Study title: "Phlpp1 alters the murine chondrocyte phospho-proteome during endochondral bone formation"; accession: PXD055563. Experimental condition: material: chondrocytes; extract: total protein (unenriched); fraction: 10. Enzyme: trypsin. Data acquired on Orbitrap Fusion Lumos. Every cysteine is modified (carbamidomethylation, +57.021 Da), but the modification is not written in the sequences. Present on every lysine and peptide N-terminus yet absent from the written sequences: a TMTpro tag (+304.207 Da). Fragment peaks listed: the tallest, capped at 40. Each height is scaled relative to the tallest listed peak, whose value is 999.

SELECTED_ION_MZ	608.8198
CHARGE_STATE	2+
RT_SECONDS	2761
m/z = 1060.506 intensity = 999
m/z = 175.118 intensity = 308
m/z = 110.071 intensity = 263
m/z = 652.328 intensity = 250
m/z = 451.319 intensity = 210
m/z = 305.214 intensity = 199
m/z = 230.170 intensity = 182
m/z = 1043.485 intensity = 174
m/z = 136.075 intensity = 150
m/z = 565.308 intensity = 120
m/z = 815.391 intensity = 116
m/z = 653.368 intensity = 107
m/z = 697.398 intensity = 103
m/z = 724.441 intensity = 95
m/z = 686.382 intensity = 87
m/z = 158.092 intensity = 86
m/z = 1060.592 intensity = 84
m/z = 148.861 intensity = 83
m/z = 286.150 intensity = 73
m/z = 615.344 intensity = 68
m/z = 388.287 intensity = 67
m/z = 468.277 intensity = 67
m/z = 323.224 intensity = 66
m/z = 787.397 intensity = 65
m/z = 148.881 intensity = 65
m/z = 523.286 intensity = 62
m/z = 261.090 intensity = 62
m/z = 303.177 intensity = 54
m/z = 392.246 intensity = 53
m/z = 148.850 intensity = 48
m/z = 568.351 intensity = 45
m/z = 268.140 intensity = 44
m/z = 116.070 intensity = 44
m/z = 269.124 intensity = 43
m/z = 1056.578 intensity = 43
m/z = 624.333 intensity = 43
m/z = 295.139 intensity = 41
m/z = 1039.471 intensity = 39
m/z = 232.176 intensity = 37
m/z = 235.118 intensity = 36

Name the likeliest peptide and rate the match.
SMEYVQR, near certain, 99%

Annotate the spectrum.
175.118,y1 +R
303.177,y2 +Q
565.308,y4 +YV
392.246,b1 +S
523.286,b2 +M
652.328,b3 +E
815.391,b4 +Y
158.092,y1-NH3
286.150,y2-NH3
624.333,a3
787.397,a4
136.075,immonium Y
305.214,intact tag

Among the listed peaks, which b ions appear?
b1, b2, b3 and b4.